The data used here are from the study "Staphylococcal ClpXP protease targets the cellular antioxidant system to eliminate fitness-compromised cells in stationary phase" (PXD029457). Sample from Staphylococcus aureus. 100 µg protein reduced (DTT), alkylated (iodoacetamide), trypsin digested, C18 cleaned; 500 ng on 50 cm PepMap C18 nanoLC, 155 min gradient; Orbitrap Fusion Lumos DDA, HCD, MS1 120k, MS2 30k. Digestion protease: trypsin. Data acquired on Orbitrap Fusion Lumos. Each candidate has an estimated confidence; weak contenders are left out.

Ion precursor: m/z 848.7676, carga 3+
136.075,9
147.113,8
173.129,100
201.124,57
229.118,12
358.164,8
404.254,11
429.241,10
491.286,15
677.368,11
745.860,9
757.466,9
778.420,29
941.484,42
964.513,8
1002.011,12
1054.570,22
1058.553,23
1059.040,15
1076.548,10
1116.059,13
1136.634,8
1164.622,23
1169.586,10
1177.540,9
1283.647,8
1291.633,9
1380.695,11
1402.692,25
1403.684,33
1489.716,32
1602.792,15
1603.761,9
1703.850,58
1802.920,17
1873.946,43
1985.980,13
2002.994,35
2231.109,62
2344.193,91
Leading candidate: no confident match
Neutral mass: 2543.281 Da